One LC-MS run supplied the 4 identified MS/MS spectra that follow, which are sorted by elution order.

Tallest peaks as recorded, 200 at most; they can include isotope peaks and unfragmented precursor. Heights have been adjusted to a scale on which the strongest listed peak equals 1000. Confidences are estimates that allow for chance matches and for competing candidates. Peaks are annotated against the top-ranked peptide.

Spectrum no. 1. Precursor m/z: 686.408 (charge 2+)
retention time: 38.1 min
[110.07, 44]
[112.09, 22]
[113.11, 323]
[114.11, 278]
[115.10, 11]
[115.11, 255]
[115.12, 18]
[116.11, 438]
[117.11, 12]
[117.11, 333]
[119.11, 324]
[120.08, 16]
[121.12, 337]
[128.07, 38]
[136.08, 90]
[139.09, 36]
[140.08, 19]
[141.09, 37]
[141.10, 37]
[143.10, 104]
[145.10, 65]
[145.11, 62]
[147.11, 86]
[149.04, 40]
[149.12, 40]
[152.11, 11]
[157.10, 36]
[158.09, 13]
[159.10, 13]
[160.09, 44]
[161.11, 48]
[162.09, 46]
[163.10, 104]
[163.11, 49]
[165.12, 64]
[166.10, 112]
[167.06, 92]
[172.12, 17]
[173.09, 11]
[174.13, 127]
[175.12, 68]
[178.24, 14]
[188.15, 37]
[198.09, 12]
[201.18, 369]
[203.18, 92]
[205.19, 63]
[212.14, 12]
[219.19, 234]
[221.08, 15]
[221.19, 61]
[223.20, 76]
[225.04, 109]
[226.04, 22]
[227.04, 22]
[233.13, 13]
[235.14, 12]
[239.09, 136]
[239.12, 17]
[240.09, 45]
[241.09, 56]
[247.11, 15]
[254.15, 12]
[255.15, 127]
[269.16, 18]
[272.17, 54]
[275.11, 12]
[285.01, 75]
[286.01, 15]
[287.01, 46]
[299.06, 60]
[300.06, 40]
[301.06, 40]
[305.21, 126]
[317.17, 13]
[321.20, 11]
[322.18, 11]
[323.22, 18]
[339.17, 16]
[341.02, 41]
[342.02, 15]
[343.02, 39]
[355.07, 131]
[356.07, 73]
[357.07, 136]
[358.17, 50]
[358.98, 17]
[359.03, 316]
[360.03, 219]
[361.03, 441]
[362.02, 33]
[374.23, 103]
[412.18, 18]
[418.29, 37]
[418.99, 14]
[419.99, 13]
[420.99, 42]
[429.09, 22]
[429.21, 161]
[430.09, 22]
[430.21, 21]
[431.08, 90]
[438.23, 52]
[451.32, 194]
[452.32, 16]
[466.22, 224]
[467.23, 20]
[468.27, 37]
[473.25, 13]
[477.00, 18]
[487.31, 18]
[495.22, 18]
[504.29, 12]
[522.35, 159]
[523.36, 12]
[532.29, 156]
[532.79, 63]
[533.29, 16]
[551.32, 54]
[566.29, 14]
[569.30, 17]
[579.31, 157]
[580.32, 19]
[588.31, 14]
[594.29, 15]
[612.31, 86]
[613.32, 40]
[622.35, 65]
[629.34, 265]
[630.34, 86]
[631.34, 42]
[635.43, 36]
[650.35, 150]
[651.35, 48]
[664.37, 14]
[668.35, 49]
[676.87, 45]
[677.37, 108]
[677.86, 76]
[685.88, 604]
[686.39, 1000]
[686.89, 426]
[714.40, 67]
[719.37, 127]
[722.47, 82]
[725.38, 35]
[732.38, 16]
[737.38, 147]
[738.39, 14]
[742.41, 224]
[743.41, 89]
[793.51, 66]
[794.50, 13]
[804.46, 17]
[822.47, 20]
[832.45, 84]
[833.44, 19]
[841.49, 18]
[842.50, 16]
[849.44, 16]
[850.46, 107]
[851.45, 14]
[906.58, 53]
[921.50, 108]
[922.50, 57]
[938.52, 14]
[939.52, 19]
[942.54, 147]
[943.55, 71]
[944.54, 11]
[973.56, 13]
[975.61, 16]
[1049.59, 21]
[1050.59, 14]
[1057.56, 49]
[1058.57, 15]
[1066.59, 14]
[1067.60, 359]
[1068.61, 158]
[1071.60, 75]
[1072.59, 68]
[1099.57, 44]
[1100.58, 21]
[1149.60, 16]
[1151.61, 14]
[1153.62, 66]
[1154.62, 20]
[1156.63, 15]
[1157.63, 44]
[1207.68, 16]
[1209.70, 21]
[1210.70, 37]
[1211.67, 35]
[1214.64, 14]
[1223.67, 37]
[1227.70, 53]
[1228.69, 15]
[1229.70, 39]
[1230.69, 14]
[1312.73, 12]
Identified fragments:
- 451.32: y1
- 522.35: y2
- 635.43: y3
- 722.47: y4
- 793.51: y5
- 906.58: y6
- 466.22: b1
- 579.31: b2
- 650.35: b3
- 737.38: b4
- 850.46: b5
- 921.50: b6
- 719.37: b4-H2O
- 832.45: b5-H2O
- 438.23: a1
- 551.32: a2
- 622.35: a3
- 822.47: a5
- 305.21: intact tag
- 113.11: tag reporter
- 114.11: tag reporter
- 115.11: tag reporter
- 115.12: tag reporter
- 116.11: tag reporter
- 117.11: tag reporter
- 117.11: tag reporter
- 119.11: tag reporter
- 121.12: tag reporter
- 452.32: y1 13C
- 467.23: b1 13C
- 523.36: y2 13C
- 580.32: b2 13C
- 651.35: b3 13C
- 738.39: b4 13C
Call: [+304.2054]-C[+58.0055]LASIAK[+304.2054], probability 90%
Source protein: Serotransferrin (TF, Q29443); Protein's organism: Bos taurus

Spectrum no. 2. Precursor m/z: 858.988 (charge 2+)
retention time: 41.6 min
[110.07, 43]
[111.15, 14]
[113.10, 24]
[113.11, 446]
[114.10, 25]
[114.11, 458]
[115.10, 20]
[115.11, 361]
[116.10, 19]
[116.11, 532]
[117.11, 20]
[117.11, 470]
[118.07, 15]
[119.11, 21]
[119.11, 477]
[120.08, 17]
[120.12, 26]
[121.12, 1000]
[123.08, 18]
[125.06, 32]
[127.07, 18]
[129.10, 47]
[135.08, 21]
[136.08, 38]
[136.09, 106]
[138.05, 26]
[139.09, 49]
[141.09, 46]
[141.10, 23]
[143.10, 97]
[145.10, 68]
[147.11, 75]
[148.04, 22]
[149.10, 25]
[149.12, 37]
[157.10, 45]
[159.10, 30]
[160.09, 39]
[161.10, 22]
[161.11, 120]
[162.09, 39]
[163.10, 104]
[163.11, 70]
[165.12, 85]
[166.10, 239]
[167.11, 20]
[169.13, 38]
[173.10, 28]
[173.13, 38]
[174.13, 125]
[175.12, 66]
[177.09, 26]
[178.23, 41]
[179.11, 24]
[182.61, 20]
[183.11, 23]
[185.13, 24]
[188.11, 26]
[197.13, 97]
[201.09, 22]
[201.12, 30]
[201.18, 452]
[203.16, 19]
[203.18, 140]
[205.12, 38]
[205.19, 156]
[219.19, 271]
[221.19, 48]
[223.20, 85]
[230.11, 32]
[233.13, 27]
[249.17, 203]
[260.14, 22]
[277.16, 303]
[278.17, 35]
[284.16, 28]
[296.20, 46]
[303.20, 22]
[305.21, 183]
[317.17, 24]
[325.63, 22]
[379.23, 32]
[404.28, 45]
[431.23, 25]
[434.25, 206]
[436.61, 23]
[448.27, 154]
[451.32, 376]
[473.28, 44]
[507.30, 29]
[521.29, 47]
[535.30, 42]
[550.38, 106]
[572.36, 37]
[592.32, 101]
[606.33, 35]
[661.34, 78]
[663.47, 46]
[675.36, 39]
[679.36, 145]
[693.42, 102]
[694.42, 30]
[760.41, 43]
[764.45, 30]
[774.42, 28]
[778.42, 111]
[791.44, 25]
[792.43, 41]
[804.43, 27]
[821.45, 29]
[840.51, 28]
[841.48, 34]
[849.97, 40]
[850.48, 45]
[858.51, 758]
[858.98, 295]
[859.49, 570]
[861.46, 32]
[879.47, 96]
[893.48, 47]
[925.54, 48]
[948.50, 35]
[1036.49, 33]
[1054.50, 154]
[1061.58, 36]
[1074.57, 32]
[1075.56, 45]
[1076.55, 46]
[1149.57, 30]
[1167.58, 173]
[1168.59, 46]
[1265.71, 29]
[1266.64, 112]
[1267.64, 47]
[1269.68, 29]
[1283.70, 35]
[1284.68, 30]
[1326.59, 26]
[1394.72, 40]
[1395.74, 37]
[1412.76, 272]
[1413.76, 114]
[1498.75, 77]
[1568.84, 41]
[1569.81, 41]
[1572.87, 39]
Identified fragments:
- 451.32: y1
- 550.38: y2
- 663.47: y3
- 925.54: y5
- 1283.70: y9
- 434.25: b1
- 521.29: b2
- 592.32: b3
- 792.43: b5
- 893.48: b6
- 1054.50: b7
- 1167.58: b8
- 1266.64: b9
- 1265.71: y9-H2O
- 675.36: b4-H2O
- 774.42: b5-H2O
- 1036.49: b7-H2O
- 1149.57: b8-H2O
- 849.97: prec-H2O^2+
- 850.48: prec-NH3^2+
- 858.98: prec^2+
- 305.21: intact tag
- 113.11: tag reporter
- 114.10: tag reporter
- 114.11: tag reporter
- 115.11: tag reporter
- 116.10: tag reporter
- 116.11: tag reporter
- 117.11: tag reporter
- 117.11: tag reporter
- 119.11: tag reporter
- 119.11: tag reporter
- 120.12: tag reporter
- 121.12: tag reporter
- 859.49: prec^2+ 13C
- 1267.64: b9 13C
Call: [+304.2054]-ESATVTC[+58.0055]LVK[+304.2054], probability 90%

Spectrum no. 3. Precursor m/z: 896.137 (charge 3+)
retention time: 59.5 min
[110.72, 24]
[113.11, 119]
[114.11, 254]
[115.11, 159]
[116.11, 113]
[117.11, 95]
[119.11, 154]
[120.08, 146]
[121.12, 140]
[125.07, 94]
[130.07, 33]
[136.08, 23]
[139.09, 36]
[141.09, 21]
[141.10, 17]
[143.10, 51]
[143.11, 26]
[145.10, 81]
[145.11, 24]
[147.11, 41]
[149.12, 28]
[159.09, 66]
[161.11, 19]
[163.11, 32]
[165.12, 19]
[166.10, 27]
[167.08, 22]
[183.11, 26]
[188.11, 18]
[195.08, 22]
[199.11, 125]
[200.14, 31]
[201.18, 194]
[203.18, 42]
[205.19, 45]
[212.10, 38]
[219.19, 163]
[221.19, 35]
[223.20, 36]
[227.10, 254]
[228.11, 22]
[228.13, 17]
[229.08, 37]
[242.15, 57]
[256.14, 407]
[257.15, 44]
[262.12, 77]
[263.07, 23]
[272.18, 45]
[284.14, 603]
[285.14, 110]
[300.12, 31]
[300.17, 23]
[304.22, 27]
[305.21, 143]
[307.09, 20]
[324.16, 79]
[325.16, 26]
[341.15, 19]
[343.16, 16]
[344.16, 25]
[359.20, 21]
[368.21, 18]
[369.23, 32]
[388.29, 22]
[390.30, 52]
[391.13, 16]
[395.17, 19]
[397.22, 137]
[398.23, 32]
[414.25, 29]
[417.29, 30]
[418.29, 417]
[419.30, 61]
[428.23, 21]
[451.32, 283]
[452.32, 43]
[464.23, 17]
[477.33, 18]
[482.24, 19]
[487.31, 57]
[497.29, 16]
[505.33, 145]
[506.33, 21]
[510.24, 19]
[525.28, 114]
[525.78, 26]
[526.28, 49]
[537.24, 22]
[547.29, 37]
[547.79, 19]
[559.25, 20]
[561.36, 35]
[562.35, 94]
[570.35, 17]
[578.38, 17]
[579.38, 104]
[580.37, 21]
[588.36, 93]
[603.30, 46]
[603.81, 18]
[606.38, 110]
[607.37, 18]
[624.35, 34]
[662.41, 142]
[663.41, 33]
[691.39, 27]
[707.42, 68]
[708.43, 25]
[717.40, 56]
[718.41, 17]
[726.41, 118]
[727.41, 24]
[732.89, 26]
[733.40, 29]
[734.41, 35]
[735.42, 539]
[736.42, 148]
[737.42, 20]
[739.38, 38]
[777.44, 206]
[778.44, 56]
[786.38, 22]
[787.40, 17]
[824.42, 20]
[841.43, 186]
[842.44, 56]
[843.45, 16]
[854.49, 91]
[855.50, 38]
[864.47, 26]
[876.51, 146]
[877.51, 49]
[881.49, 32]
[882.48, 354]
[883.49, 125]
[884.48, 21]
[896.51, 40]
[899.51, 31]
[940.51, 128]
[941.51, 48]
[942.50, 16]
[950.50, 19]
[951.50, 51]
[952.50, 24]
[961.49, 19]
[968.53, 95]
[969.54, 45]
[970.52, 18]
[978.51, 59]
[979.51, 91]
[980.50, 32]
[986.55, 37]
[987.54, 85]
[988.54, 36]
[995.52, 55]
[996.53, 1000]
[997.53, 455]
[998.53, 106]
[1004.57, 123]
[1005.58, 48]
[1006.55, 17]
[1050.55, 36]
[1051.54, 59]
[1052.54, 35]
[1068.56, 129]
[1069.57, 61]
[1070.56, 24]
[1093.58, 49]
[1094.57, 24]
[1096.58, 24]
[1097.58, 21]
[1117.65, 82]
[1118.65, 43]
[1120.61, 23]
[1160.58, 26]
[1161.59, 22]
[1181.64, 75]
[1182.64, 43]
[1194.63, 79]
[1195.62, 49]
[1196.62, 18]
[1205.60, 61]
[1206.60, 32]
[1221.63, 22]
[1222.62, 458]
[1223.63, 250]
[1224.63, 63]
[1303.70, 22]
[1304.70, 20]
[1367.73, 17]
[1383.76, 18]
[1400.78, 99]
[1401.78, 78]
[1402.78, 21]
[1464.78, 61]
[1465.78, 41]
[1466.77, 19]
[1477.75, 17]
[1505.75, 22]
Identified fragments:
- 451.32: y1
- 579.38: y2
- 726.41: y3
- 841.43: y4
- 940.51: y5
- 1068.56: y6
- 1181.64: y7
- 1367.73: y8
- 1464.78: y9
- 732.89: y9^2+
- 418.29: b1
- 505.33: b2
- 606.38: b3
- 735.42: b4
- 882.48: b5
- 996.53: b6
- 1093.58: b7
- 1222.62: b8
- 1505.75: b10
- 561.36: y2-H2O
- 562.35: y2-NH3
- 662.41: y3-CH4SO
- 777.44: y4-CH4SO
- 824.42: y4-NH3
- 876.51: y5-CH4SO
- 1004.57: y6-CH4SO
- 1050.55: y6-H2O
- 1051.54: y6-NH3
- 1117.65: y7-CH4SO
- 1400.78: y9-CH4SO
- 487.31: b2-H2O
- 588.36: b3-H2O
- 717.40: b4-H2O
- 864.47: b5-H2O
- 978.51: b6-H2O
- 979.51: b6-NH3
- 1205.60: b8-NH3
- 390.30: a1
- 477.33: a2
- 578.38: a3
- 707.42: a4
- 854.49: a5
- 968.53: a6
- 1194.63: a8
- 1477.75: a10
- 199.11: internal PE-CO
- 200.14: internal QV-CO
- 212.10: internal NP
- 227.10: internal PE
- 228.13: internal QV
- 242.15: internal IQ
- 256.14: internal PW-CO
- 262.12: internal FN
- 263.07: internal DM(ox)
- 272.18: internal WI-CO
- 284.14: internal PW
- 300.17: internal WI
- 324.16: internal PEP
- 341.15: internal NPE
- 343.16: internal QVD
- 391.13: internal DM(ox)Q
- 397.22: internal PWI
- 428.23: internal WIQ
- 510.24: internal PEPW
- 525.28: internal PWIQ
- 624.35: internal PWIQV
- 739.38: internal PWIQVD
- 159.09: imm. W
- 305.21: intact tag
- 113.11: tag reporter
- 114.11: tag reporter
- 115.11: tag reporter
- 116.11: tag reporter
- 117.11: tag reporter
- 119.11: tag reporter
- 121.12: tag reporter
- 228.11: internal PE 13C
- 257.15: internal PW-CO 13C
- 285.14: internal PW 13C
- 325.16: internal PEP 13C
- 398.23: internal PWI 13C
- 419.30: b1 13C
- 452.32: y1 13C
- 506.33: b2 13C
- 526.28: internal PWIQ 13C
- 580.37: y2 13C
- 607.37: b3 13C
- 663.41: y3-CH4SO 13C
- 708.43: a4 13C
- 718.41: b4-H2O 13C
- 727.41: y3 13C
- 733.40: y9^2+ 13C
- 736.42: b4 13C
- 737.42: b4 13C2
- 778.44: y4-CH4SO 13C
- 842.44: y4 13C
- 843.45: y4 13C2
- 855.50: a5 13C
- 877.51: y5-CH4SO 13C
- 883.49: b5 13C
- 884.48: b5 13C2
- 941.51: y5 13C
- 969.54: a6 13C
- 980.50: b6-NH3 13C
- 997.53: b6 13C
- 998.53: b6 13C2
- 1052.54: y6-NH3 13C
- 1069.57: y6 13C
- 1070.56: y6 13C2
- 1094.57: b7 13C
- 1118.65: y7-CH4SO 13C
- 1182.64: y7 13C
- 1206.60: b8-NH3 13C
- 1223.63: b8 13C
- 1224.63: b8 13C2
- 1401.78: y9-CH4SO 13C
- 1402.78: y9-CH4SO 13C2
- 1465.78: y9 13C
- 1466.77: y9 13C2
Call: (itraq8)-LSTEFNPEPWIQVDM(ox)QK(itraq8), probability 99%
Source protein: Coagulation factor V (F5, Q28107); Protein's organism: Bos taurus; Order not shown by the fragments: none

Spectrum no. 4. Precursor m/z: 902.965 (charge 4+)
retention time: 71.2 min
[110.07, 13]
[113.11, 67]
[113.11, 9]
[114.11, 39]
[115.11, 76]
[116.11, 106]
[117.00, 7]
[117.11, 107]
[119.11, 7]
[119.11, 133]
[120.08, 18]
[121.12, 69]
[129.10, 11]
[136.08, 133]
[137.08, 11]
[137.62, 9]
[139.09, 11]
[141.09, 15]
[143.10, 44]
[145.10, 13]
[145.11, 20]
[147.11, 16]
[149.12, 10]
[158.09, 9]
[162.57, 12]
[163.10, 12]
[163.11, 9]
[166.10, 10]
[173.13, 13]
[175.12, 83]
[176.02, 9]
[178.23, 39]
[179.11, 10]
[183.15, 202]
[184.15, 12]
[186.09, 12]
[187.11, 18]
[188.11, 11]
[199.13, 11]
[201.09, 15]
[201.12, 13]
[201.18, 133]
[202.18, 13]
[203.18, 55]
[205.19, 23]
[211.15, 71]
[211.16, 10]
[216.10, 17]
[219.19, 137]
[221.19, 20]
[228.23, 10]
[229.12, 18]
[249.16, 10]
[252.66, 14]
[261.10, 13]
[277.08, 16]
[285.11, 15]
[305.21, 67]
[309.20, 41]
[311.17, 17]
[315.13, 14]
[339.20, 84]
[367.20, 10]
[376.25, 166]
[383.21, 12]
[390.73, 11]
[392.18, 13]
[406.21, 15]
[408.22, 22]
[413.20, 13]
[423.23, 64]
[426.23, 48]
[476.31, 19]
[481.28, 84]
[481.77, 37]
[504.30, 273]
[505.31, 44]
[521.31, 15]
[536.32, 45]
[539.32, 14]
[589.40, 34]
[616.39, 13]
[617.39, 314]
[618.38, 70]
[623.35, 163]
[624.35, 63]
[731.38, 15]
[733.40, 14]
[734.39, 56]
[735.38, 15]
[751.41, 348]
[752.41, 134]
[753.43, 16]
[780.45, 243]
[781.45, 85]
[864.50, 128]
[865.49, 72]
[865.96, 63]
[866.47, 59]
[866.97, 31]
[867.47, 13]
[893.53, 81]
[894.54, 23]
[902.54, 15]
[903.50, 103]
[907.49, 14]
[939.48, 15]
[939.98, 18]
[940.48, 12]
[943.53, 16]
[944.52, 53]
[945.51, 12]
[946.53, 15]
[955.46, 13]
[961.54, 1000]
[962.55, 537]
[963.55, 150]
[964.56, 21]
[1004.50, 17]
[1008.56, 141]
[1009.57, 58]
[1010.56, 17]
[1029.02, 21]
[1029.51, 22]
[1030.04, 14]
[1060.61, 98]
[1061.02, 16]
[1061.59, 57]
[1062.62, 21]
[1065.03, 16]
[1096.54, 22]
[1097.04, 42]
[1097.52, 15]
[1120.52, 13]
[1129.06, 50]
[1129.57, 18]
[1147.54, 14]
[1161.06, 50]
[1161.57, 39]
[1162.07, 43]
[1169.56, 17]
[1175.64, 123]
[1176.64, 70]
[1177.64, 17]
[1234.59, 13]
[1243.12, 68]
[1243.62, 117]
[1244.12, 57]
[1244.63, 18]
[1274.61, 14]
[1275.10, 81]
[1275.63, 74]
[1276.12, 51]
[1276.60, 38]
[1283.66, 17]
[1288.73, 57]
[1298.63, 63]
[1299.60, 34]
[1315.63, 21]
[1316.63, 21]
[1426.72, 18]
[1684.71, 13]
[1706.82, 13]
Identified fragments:
- 175.12: y1
- 423.23: y3
- 536.32: y4
- 623.35: y5
- 751.41: y6
- 864.50: y7
- 961.54: y8
- 481.28: y8^2+
- 1060.61: y9
- 1175.64: y10
- 1288.73: y11
- 376.25: b1
- 504.30: b2
- 617.39: b3
- 780.45: b4
- 893.53: b5
- 1008.56: b6
- 1169.56: b7
- 1298.63: b8
- 865.96: b9^2+
- 939.48: b10^2+
- 1061.02: b12^2+
- 1096.54: b13^2+
- 1161.06: b14^2+
- 1275.10: b16^2+
- 158.09: y1-NH3
- 406.21: y3-NH3
- 733.40: y6-H2O
- 734.39: y6-NH3
- 367.20: y6-H2O^2+
- 943.53: y8-H2O
- 944.52: y8-NH3
- 1315.63: b17-H2O^2+
- 476.31: a2
- 589.40: a3
- 173.13: internal SI-CO
- 183.15: internal PI-CO
- 186.09: internal NA
- 201.09: internal AE
- 201.12: internal SI
- 211.15: internal PI
- 216.10: internal QS
- 229.12: internal ID
- 277.08: internal M[+15.9949]E
- 315.13: internal ENA
- 339.20: internal PIQ
- 392.18: internal YID
- 426.23: internal PIQS
- 136.08: imm. Y
- 113.11: tag reporter
- 113.11: tag reporter
- 114.11: tag reporter
- 115.11: tag reporter
- 116.11: tag reporter
- 117.11: tag reporter
- 119.11: tag reporter
- 119.11: tag reporter
- 121.12: tag reporter
- 137.08: imm. Y 13C
- 184.15: internal PI-CO 13C
- 505.31: b2 13C
- 624.35: y5 13C
- 752.41: y6 13C
- 781.45: b4 13C
- 866.47: b9^2+ 13C
- 866.97: b9^2+ 13C2
- 867.47: b9^2+ 13C3
- 894.54: b5 13C
- 939.98: b10^2+ 13C
- 940.48: b10^2+ 13C2
- 945.51: y8-NH3 13C
- 962.55: y8 13C
- 963.55: y8 13C2
- 964.56: y8 13C3
- 1009.57: b6 13C
- 1097.04: b13^2+ 13C
- 1161.57: b14^2+ 13C
- 1162.07: b14^2+ 13C2
Call: [+304.2054]-AQLYIDC[+58.0055]EK[+304.2054]M[+15.9949]ENAELDVPIQSIFTR, probability 90%

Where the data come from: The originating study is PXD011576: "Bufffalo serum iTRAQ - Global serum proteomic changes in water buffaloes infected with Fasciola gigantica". The sample under study is from Bos taurus. Conditions of this sample: material: serum; extract: abundant protein depletion (ProteoMiner), tryptic peptides. Proteolytic enzyme: trypsin. The peptide ions were fragmented by HCD; the mass spectrometer was LTQ Orbitrap.